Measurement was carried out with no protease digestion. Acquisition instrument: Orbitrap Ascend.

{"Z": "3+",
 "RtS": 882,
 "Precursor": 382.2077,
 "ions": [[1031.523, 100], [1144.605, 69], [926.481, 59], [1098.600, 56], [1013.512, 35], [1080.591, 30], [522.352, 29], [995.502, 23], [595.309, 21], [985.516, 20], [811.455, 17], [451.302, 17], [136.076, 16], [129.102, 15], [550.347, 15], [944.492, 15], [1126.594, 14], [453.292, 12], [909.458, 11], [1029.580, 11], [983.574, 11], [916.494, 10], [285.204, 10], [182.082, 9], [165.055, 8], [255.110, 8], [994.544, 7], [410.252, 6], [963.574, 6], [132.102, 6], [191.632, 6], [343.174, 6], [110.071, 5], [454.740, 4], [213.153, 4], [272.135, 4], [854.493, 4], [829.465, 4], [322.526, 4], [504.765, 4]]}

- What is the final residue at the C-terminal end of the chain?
  Leucine or isoleucine, symbol L/I.

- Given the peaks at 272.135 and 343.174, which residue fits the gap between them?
  The gap equals 71.039 and corresponds to alanine (A), which has a residue mass of 71.037.

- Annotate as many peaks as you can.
  y1 +L 132.102, y9 1029.580, b2 +DR 272.135, b3 +A 343.174, b7 811.455, b8 +D 926.481, b9 +S 1013.512, b2-NH3 255.110, b8-NH3 909.458, b8-H2O^2+ 454.740, b9-H2O 995.502, a9 985.516, precursor 1144.605

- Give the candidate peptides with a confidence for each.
  DRAPSRKDSL
Assignment confidence: 99%

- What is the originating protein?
  Suppressor of fused homolog (SUFU, Q9UMX1), residues 338 to 347.

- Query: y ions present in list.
  y1 and y9.

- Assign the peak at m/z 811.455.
  Identity of m/z 811.455: b7 - the first 7 residues (DRAPSRK), charge 1+.